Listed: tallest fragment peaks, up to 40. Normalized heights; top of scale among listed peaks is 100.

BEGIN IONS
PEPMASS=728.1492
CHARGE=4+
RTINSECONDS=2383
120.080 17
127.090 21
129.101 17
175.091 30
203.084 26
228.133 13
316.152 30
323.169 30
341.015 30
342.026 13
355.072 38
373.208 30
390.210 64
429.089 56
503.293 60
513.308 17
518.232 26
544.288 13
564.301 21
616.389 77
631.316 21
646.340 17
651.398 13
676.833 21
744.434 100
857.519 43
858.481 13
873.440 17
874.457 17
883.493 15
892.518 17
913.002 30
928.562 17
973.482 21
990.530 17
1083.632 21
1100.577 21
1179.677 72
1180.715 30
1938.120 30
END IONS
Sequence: AMSDIINQVLSTETKVPGPAIQLIQSR (0.99)
PTMs: none; Precursor error: -0.5 ppm; Matched intensity: 58%; Bonds covered: 13 of 26; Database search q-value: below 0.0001; Order not shown by the fragments: A1-M2, S3-I5, N7-V9, S11-V16, P17-G18, Q25-R27
Peak assignments: {"y6": 744.434, "y5": 616.389, "y11": 1179.677, "y3": 390.210, "y4": 503.293, "y7": 857.519, "y18": 1938.120, "a2": 175.091, "int(SDI)": 316.152, "int(PGPA)": 323.169, "y17 2+": 913.002, "b2": 203.084, "b5": 518.232, "b6": 631.316, "y9 2+": 513.308, "y8": 928.562, "int(IN)": 228.133}

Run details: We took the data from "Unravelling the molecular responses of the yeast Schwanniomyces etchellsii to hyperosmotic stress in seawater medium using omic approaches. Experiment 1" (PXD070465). The protease used was trypsin. The peptides were measured on TripleTOF 6600+.